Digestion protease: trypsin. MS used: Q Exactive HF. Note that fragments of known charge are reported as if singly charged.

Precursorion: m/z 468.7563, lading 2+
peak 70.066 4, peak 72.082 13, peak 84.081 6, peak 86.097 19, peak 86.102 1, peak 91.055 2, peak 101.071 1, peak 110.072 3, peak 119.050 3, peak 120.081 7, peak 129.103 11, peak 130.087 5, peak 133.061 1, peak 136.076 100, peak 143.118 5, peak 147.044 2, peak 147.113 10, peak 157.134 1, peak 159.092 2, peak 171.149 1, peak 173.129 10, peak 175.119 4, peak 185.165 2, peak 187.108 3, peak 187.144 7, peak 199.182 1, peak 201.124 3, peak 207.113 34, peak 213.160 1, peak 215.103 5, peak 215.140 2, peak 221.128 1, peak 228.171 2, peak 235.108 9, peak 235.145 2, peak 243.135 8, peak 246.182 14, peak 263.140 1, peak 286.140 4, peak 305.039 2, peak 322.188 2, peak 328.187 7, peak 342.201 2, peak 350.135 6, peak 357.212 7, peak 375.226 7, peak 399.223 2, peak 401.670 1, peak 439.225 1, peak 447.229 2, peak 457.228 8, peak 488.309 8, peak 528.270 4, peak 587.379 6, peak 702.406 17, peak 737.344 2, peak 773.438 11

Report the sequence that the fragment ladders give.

A neutral mass of 935.498 Da follows from the precursor at m/z 468.7563 with charge 2+.

y series, read from the C-terminus, starting from water plus a proton (19.018):
y1 147.113: +128.095 = K
y2 246.182: +99.069 = V
y3 375.226: +129.044 = E
y4 488.309: +113.083 = L/I
y5 587.379: +99.070 = V
y6 702.406: +115.027 = D
y7 773.438: +71.032 = A
Going from the last y ion to the whole peptide (MH+): 163.07 = Y

b ions in order from the N-terminus, measured from a proton (1.007):
b2 235.108: +234.101 = tentatively A + Y, or F + S, or H + P, order unknown
b3 350.135: +115.027 = D

The matching sequence is YADVIEVK, which has a calculated mass of 935.496 Da. The ladders do not distinguish L from I.

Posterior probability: 99%
Labelled peaks: {"136.08": "Imm-Y", "207.11": "a2", "86.10": "Imm-L/I", "702.41": "y6", "246.18": "y2", "72.08": "Imm-V", "129.10": "y1-18", "773.44": "y7", "147.11": "y1", "235.11": "b2", "243.14": "internal IE", "488.31": "y4", "457.23": "internal DVIE", "375.23": "y3", "328.19": "internal DVI", "357.21": "y3-18", "587.38": "y5", "84.08": "Imm-K-17", "350.14": "b3", "215.10": "internal DV", "130.09": "y1-17", "286.14": "internal ADV", "187.11": "internal DV-28", "228.17": "y2-18", "342.20": "internal VIE", "185.17": "internal VI-28", "215.14": "internal IE-28", "399.22": "internal ADVI", "213.16": "internal VI"}